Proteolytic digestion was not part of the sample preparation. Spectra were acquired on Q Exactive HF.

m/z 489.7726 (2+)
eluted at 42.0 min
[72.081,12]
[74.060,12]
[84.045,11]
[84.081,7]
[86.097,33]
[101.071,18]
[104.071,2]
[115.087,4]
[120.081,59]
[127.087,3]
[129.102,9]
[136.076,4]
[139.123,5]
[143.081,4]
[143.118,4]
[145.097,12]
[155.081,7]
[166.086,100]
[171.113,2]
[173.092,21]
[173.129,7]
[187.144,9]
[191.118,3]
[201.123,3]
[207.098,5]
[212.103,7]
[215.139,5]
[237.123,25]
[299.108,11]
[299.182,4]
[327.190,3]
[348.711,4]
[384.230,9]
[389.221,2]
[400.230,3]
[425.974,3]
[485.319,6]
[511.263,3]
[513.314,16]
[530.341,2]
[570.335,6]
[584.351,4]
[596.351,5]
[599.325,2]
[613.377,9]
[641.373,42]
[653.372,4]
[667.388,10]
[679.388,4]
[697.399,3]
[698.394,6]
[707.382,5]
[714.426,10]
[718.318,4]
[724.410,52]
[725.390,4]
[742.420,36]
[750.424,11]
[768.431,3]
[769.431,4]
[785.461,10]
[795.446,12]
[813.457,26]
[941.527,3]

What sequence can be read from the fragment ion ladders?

With a charge of 2+, the precursor at m/z 489.7726 amounts to 977.531 Da as a neutral molecule.

b ions in order from the N-terminus, measured from a proton (1.007):
b2 143.081: +142.074 = a mass that would fit A + A
b3 299.182: +156.101 = R
b4 400.230: +101.048 = T
b5 513.314: +113.084 = L/I
b6 641.373: +128.059 = Q
b7 742.420: +101.047 = T
b8 813.457: +71.037 = A
Last b ion to MH+ minus water: 147.07 = F

Putting the steps together: [gap 142.074]RTLQTAF. This is not a full sequence. L = Leu or Ile.

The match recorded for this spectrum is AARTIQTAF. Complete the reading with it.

- AA: calculated 142.074, observed 142.074
Peptide mass: 977.529 Da (calculated).

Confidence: 0.99
Annotation: 74.060 [T immonium], 84.045 [Q-NH3 immonium], 86.097 [L/I immonium], 101.071 [Q immonium], 115.087 [a2], 120.081 [F immonium], 143.081 [b2], 145.097 [internal TA-CO], 155.081 [internal TA-H2O], 166.086 [y1], 173.092 [internal TA], 187.144 [internal TI-CO], 215.139 [internal TI], 237.123 [y2], 299.182 [b3], 400.230 [b4], 485.319 [a5], 513.314 [b5], 613.377 [a6], 641.373 [b6], 714.426 [a7], 724.410 [b7-H2O], 725.390 [b7-NH3], 742.420 [b7], 785.461 [a8], 795.446 [b8-H2O], 813.457 [b8]